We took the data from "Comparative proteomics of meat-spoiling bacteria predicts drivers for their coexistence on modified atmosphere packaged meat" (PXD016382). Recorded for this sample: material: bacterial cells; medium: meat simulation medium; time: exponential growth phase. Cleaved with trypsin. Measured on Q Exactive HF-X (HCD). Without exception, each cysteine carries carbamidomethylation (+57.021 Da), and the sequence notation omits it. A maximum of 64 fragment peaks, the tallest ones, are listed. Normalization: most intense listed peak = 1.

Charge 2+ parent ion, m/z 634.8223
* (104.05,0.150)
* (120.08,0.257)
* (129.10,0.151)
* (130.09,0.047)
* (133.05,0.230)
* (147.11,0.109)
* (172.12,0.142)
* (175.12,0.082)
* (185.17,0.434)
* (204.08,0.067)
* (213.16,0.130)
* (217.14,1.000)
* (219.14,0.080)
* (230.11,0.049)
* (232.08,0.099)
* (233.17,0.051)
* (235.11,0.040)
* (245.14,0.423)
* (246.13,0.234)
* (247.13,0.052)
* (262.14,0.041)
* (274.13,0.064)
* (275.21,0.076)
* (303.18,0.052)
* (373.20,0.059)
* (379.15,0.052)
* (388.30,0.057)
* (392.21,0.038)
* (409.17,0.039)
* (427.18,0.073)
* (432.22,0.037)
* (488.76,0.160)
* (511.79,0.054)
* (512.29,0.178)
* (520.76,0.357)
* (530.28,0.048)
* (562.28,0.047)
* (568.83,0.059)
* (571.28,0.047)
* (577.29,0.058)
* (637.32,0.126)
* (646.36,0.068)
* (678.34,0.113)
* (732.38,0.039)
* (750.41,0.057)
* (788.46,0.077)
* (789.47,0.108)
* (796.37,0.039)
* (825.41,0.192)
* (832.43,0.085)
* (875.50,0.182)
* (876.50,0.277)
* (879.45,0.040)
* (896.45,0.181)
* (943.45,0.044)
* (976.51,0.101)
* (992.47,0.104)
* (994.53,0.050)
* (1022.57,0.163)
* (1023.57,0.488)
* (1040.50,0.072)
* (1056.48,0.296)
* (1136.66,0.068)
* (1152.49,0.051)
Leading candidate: VICAFTSDIDK
How sure: 0.99
Not ruled out: nothing close
Chemical formula: C55H89N13O19S
Theoretical neutral mass: 1267.6118 Da
Bonds covered: 7 of 10
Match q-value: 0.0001
Neutral mass: 1267.630 Da
Ion assignments:
* (104.05,0.150) [n/a]
* (120.08,0.257) [imm(F)]
* (129.10,0.151) [y1-H2O]
* (130.09,0.047) [y1-NH3]
* (133.05,0.230) [imm(C(cam))]
* (147.11,0.109) [y1]
* (172.12,0.142) [n/a]
* (175.12,0.082) [n/a]
* (185.17,0.434) [a2]
* (204.08,0.067) [n/a]
* (213.16,0.130) [b2]
* (217.14,1.000) [n/a]
* (219.14,0.080) [n/a]
* (230.11,0.049) [n/a]
* (232.08,0.099) [n/a]
* (233.17,0.051) [n/a]
* (235.11,0.040) [n/a]
* (245.14,0.423) [n/a]
* (246.13,0.234) [n/a]
* (247.13,0.052) [n/a]
* (262.14,0.041) [y2]
* (274.13,0.064) [n/a]
* (275.21,0.076) [n/a]
* (303.18,0.052) [n/a]
* (373.20,0.059) [b3]
* (379.15,0.052) [internal CAF]
* (388.30,0.057) [n/a]
* (392.21,0.038) [n/a]
* (409.17,0.039) [n/a]
* (427.18,0.073) [n/a]
* (432.22,0.037) [n/a]
* (488.76,0.160) [n/a]
* (511.79,0.054) [n/a]
* (512.29,0.178) [n/a]
* (520.76,0.357) [n/a]
* (530.28,0.048) [n/a]
* (562.28,0.047) [n/a]
* (568.83,0.059) [n/a]
* (571.28,0.047) [n/a]
* (577.29,0.058) [y5]
* (637.32,0.126) [n/a]
* (646.36,0.068) [n/a]
* (678.34,0.113) [y6]
* (732.38,0.039) [n/a]
* (750.41,0.057) [n/a]
* (788.46,0.077) [n/a]
* (789.47,0.108) [n/a]
* (796.37,0.039) [n/a]
* (825.41,0.192) [y7]
* (832.43,0.085) [n/a]
* (875.50,0.182) [n/a]
* (876.50,0.277) [n/a]
* (879.45,0.040) [n/a]
* (896.45,0.181) [y8]
* (943.45,0.044) [n/a]
* (976.51,0.101) [n/a]
* (992.47,0.104) [n/a]
* (994.53,0.050) [n/a]
* (1022.57,0.163) [n/a]
* (1023.57,0.488) [n/a]
* (1040.50,0.072) [n/a]
* (1056.48,0.296) [y9]
* (1136.66,0.068) [n/a]
* (1152.49,0.051) [n/a]
Likely also present: HGMTPIICCGETLEQR (3+), giving 175.12 = y1, 303.18 = y2, 427.18 = b4, 432.22 = y3, 637.32 = b6, 646.36 = y5, 750.41 = b7, 832.43 = y7, 1152.49 = y9